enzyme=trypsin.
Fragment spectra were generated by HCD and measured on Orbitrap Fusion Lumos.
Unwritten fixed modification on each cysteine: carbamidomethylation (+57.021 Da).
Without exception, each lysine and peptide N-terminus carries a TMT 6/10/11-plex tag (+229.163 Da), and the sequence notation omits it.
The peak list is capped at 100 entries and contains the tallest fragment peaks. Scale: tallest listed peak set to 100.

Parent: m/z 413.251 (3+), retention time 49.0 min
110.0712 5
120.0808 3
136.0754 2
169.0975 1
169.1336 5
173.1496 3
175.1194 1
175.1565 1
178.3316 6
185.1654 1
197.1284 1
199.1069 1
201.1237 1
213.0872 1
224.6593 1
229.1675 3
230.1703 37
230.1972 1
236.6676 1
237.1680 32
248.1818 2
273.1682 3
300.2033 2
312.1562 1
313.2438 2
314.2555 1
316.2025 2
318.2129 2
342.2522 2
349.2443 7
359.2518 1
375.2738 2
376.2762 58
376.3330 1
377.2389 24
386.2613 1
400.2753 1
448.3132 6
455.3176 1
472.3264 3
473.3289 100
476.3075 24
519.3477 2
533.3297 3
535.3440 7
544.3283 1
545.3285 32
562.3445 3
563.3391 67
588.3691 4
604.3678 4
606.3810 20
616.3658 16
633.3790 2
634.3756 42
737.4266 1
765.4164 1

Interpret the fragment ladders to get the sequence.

The uncharged mass of the precursor at m/z 413.251 (3+) is 1236.731 Da.

y ladder, starting at 19.018 for water plus a proton, read from the C-terminus:
y1 376.2762: +357.2584 = K(+229.16)
y2 473.3289: +97.0527 = P
y3 604.3678: +131.0389 = M
Taking the last y ion from MH+ leaves 633.37 = residues left unassigned

b series, read from the N-terminus, starting from a proton (1.007):
b1 377.2389: +376.2316 = F with the terminal +229.16
b2 476.3075: +99.0686 = V
b3 563.3391: +87.0316 = S
b4 634.3756: +71.0365 = A
b5 765.4164: +131.0408 = M
Step from the last b ion to MH+ less water: 454.31 = tentatively K(+229.16) + P, order unknown

It matches FVSAMPK, which is 1236.731 Da by calculation.

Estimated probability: 99%
Annotated peaks:
376.2762	y1
473.3289	y2
237.1680	y2²⁺
604.3678	y3
377.2389	b1
476.3075	b2
563.3391	b3
634.3756	b4
765.4164	b5
359.2518	y1-NH3
455.3176	y2-H2O
545.3285	b3-H2O
616.3658	b4-H2O
349.2443	a1
448.3132	a2
535.3440	a3
606.3810	a4
737.4266	a5
120.0808	imm(F)
230.1703	cleaved tag